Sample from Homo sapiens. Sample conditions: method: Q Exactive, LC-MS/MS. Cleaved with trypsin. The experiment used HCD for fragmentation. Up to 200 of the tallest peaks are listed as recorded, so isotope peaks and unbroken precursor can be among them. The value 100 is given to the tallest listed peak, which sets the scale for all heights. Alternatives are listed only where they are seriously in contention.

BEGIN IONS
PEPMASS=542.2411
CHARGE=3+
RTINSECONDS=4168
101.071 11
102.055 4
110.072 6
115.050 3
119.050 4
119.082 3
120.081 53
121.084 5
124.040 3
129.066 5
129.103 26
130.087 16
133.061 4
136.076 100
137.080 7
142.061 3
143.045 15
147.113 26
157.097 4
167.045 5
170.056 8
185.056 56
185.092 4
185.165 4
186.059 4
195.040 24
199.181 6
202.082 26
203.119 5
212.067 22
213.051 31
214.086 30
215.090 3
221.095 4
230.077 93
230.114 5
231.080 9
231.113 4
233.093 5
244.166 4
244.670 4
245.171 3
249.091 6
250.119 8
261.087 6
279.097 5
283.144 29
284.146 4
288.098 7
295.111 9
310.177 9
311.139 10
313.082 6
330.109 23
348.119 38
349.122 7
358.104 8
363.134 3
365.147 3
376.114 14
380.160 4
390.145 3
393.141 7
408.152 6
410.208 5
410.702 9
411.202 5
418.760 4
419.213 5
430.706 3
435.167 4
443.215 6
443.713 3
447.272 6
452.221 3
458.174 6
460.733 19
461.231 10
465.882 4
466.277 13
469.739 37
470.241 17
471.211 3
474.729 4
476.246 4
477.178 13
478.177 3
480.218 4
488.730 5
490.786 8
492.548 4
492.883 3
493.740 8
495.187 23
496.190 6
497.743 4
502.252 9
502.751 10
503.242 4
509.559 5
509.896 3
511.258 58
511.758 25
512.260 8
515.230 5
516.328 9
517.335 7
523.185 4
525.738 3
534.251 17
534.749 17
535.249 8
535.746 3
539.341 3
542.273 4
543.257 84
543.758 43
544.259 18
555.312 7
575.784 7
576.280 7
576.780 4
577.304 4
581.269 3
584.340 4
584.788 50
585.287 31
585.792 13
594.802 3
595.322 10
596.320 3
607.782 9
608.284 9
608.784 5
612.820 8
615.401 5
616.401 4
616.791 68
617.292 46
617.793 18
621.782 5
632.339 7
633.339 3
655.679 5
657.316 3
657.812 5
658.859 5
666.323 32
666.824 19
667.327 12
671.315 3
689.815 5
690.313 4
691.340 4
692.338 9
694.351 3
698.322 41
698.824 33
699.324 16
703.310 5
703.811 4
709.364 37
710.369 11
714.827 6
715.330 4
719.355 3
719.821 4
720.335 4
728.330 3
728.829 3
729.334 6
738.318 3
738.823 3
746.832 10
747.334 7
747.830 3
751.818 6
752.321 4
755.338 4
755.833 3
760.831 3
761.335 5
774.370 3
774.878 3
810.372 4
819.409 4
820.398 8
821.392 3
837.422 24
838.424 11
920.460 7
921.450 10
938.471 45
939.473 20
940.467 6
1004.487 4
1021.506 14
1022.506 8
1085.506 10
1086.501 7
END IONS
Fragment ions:
136.08	imm(Y)
230.08	b2+
616.79	y9++
120.08	imm(F)
584.79	y9-CH4SO++
617.29	y9++ M+1
938.47	y7+
698.32	y10++
709.36	y5+
469.74	y7++
698.82	y10++ M+1
666.32	y10-CH4SO++
585.29	y9-CH4SO++ M+1
213.05	b2-NH3+
283.14	internal YF-CO
129.10	y1-H2O+
147.11	y1+
202.08	a2+
837.42	y6+
212.07	b2-H2O+
939.47	y7+ M+1
666.82	y10-CH4SO++ M+1
460.73	y7-H2O++
617.79	y9++ M+2
470.24	y7++ M+1
534.25	y8-H2O++
534.75	y8-H2O++ M+1
130.09	y1-NH3+
699.32	y10++ M+2
376.11	b3-NH3+
1021.51	y8-CH4SO+
466.28	y3+
585.79	y9-CH4SO++ M+2
667.33	y10-CH4SO++ M+2
710.37	y5+ M+1
101.07	imm(Q)
838.42	y6+ M+1
311.14	internal YF
595.32	y4+
461.23	y7-H2O++ M+1
1085.51	y8+
746.83	y11-NH3++
921.45	y7-NH3+
608.28	y9-NH3++
692.34	y5-NH3+
410.70	y6-NH3++
295.11	internal FM(+15.99)
310.18	y2+
607.78	y9-H2O++
231.08	internal M(+15.99)T-H2O
1022.51	y8-CH4SO+ M+1
535.25	y8-H2O++ M+2
820.40	y6-NH3+
747.33	y11-NH3++ M+1
920.46	y7-H2O+
393.14	b3+
1086.50	y8+ M+1
137.08	imm(Y) M+1
458.17	internal YFM(+15.99)
249.09	internal M(+15.99)T
940.47	y7+ M+2
419.21	y6++
230.11	internal TQ
608.78	y9-NH3++ M+1
410.21	y6-H2O++
411.20	y6-NH3++ M+1
689.82	y10-NH3++
121.08	imm(F) M+1
577.30	y4-H2O+
284.15	internal YF-CO M+1
523.19	b4-NH3+
819.41	y6-H2O+
102.06	imm(E)
221.10	internal M(+15.99)T-CO
465.88	y10+++
690.31	y10-NH3++ M+1
755.34	y11++
596.32	y4+ M+1
747.83	y11-NH3++ M+2
535.75	y8-H2O++ M+3
365.15	a3+
755.83	y11++ M+1
Peptide: DNYFM(+15.99)TQNERYK, 99%
Mods: oxidation on M5 | Elemental formula: C70H101N19O24S | Mass error: +1.7 ppm | Matched intensity: 60% | Cleavages seen: 11 of 11 | From protein: Peroxisomal acyl-coenzyme A oxidase 2 (ACOX2, Q99424) | Position in protein: 67-78 | Neutral mass: 1623.701 Da | Order taken from the database: none